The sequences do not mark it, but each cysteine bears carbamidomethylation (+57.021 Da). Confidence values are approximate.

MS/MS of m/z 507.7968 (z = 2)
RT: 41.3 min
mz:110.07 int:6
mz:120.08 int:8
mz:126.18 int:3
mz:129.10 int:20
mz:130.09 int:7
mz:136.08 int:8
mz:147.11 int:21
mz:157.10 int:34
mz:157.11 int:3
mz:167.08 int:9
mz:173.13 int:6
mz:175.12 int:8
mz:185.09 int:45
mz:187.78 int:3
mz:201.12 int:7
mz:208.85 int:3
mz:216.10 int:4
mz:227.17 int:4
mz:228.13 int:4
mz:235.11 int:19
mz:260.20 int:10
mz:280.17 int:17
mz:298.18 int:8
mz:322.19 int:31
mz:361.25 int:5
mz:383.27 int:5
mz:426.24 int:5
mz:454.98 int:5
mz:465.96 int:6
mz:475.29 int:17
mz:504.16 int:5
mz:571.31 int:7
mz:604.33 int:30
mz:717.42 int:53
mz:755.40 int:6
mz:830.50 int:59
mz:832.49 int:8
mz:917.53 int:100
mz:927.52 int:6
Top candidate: PSLLENTLK
ID confidence: 0.99
Theoretical neutral mass: 1013.5757 Da
Error: +3.3 ppm
Species: Homo sapiens
Order not fixed by the main ion series: none
Annotation:
m/z 129.10: y1-H2O
m/z 130.09: y1-NH3
m/z 147.11: y1
m/z 157.10: a2
m/z 167.08: b2-H2O
m/z 173.13: internal SL-CO
m/z 185.09: b2
m/z 201.12: internal SL
m/z 227.17: internal LL
m/z 260.20: y2
m/z 280.17: b3-H2O
m/z 298.18: b3
m/z 361.25: y3
m/z 475.29: y4
m/z 604.33: y5
m/z 717.42: y6
m/z 755.40: b7
m/z 830.50: y7
m/z 917.53: y8

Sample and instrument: Species of origin: Homo sapiens. The data were collected using HCD fragmentation.